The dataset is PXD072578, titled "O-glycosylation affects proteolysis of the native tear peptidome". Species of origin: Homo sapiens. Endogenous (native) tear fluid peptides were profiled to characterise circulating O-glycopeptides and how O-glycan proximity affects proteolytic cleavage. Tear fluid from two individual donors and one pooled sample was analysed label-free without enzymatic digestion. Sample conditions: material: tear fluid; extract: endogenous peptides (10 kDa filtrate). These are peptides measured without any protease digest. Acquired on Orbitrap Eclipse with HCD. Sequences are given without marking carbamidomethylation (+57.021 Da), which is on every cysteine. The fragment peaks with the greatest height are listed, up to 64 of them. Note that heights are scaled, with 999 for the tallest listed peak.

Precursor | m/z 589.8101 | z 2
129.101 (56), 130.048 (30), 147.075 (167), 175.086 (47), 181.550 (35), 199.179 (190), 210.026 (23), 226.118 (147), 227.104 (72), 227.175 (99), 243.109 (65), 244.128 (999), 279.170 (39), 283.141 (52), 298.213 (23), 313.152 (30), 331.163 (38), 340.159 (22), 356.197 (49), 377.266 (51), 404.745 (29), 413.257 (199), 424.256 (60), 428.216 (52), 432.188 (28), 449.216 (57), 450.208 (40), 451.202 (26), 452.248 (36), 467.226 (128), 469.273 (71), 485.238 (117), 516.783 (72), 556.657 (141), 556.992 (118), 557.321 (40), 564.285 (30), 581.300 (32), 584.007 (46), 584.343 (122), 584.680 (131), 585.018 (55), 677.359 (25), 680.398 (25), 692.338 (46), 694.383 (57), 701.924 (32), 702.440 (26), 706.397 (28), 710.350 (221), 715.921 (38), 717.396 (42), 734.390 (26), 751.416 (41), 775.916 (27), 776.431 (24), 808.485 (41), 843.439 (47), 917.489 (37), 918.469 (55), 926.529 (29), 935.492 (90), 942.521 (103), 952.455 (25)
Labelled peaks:
m/z 147.075: y1 +Q
m/z 244.128: y2 +P
m/z 331.163: y3 +S
m/z 428.216: y4 +P
m/z 485.238: y5 +G
m/z 710.350: y7 +PQ
m/z 952.455: y10 +AGN
m/z 227.175: b2 +LI
m/z 298.213: b3 +A
m/z 469.273: b5 +GN
m/z 694.383: b7 +PQ
m/z 751.416: b8 +G
m/z 935.492: b10 +PS
m/z 130.048: y1-NH3
m/z 226.118: y2-H2O
m/z 227.104: y2-NH3
m/z 313.152: y3-H2O
m/z 467.226: y5-H2O
m/z 692.338: y7-H2O
m/z 452.248: b5-NH3
m/z 677.359: b7-NH3
m/z 734.390: b8-NH3
m/z 917.489: b10-H2O
m/z 918.469: b10-NH3
m/z 199.179: a2
m/z 581.300: p-NH3^2+
m/z 243.109: int. AGN
m/z 283.141: int. PQG
m/z 340.159: int. NPQ
Candidate: LIAGNPQGPSPQ
How sure: almost certain, 99%
Other contenders: none in contention
Chemical formula: C51H83N15O17
Calculated mass: 1177.6091 Da
Explained intensity: 60%
Bonds covered: 8 of 11
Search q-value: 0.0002
Protein match: Basic salivary proline-rich protein 1 (PRB1, P04280)
Residues: 31-42
Protein's organism: Homo sapiens